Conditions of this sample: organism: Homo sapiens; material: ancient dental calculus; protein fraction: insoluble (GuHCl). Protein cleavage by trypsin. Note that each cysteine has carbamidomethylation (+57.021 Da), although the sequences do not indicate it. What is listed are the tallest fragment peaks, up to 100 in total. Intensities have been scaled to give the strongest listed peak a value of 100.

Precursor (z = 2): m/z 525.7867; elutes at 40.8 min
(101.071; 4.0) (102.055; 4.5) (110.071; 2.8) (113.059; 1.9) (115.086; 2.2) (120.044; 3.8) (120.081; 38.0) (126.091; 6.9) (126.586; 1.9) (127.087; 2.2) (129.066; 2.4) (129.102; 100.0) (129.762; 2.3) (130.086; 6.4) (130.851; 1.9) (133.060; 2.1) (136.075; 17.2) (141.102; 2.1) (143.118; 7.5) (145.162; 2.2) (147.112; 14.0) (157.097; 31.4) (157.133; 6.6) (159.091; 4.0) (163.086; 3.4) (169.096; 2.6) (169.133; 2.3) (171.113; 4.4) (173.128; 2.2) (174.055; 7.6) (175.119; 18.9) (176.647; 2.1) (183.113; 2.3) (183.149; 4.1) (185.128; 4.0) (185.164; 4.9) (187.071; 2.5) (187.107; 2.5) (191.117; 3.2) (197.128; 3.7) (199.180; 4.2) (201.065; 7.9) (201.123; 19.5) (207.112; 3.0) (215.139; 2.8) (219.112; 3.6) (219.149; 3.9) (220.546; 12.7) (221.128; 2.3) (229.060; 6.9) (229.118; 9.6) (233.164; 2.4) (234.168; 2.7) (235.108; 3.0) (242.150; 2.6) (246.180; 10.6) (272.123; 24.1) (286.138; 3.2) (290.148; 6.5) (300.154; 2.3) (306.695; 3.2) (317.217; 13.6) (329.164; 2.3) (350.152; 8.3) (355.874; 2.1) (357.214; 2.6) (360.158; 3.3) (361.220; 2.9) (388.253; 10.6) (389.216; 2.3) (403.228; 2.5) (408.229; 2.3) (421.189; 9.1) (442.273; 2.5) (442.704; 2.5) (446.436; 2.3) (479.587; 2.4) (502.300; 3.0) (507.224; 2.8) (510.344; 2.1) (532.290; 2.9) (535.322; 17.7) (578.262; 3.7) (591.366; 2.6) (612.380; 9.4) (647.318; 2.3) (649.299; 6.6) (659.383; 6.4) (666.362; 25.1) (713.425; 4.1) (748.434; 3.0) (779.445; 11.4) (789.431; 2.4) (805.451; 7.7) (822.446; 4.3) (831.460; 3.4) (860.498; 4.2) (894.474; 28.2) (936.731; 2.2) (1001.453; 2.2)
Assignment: GVDLMFAAVK (confidence 99%)
Modifications: none
Molecular formula: C48H79N11O13S
Calculated mass: 1049.5580 Da
Mass error: +0.9 ppm
Matched intensity: 59%
Backbone bonds with an ion: 8 of 9
Observed mass: 1049.559 Da
Residues whose order the peaks leave open: G1-V2
Fragment matches: y1 = 147.112, y2 = 246.180, y3 = 317.217, y4 = 388.253, y5 = 535.322, y6 = 666.362, y7 = 779.445, y8 = 894.474, b2 = 157.097, b3 = 272.123, y1-NH3 = 130.086, a2 = 129.102, internal AV-CO = 143.118, internal AV = 171.113, internal FA-CO = 191.117, internal DL-CO = 201.123, internal FA = 219.112, internal DL = 229.118, internal AAV = 242.150, internal FAA = 290.148, internal MFA = 350.152, internal DLM = 360.158, internal FAAV = 389.216, internal MFAA = 421.189, internal DLMF = 507.224, F immonium = 120.081